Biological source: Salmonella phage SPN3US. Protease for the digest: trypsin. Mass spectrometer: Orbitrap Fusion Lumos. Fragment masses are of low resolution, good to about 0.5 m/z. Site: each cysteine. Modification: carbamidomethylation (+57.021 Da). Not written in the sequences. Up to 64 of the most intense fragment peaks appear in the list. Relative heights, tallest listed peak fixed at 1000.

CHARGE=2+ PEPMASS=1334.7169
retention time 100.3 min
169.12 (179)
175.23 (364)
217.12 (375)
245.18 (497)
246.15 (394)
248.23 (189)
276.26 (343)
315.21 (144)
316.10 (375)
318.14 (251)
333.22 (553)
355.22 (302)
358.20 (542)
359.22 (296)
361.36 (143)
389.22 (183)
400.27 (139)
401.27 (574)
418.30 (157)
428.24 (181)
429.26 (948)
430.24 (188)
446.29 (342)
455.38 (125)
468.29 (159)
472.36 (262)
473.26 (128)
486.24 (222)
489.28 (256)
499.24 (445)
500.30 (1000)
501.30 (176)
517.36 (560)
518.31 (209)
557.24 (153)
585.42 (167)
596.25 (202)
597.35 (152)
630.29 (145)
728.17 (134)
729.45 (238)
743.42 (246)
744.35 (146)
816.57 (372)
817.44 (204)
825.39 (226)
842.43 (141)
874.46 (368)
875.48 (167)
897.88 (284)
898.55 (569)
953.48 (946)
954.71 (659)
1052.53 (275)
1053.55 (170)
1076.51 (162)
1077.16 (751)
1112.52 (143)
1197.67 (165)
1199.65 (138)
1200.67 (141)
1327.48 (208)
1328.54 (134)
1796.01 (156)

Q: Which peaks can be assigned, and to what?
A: 175.23 is y1+ | 472.36 is y4+ | 729.45 is y6+ | 816.57 is y7+ | 953.48 is y8+ | 1052.53 is y9+ | 1199.65 is y10+ | 897.88 is y15++ | 1076.51 is y18++ | 1112.52 is y19++ | 276.26 is b2+ | 333.22 is b3+ | 446.29 is b4+ | 517.36 is b5+ | 874.46 is b8+ | 455.38 is y4-NH3+ | 315.21 is b3-H2O+ | 316.10 is b3-NH3+ | 428.24 is b4-H2O+ | 429.26 is b4-NH3+ | 499.24 is b5-H2O+ | 500.30 is b5-NH3+ | 596.25 is b6-H2O+ | 743.42 is b7-H2O+ | 248.23 is a2+ | 418.30 is a4+ | 489.28 is a5+ | 1200.67 is a11+ | 430.24 is b4-NH3+ M+1 | 501.30 is b5-NH3+ M+1 | 518.31 is b5+ M+1 | 817.44 is y7+ M+1 | 875.48 is b8+ M+1 | 1053.55 is y9+ M+1

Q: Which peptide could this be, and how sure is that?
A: QFGLAPFLPEQIQFVHSQELLAR
Conf.: firm, 99%

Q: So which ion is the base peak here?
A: At m/z 500.30 the ion is b5-NH3+, which denotes the first 5 residues (QFGLA), charge 1+ after loss of ammonia.

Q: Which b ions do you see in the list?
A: b2, b3, b4, b5 and b8.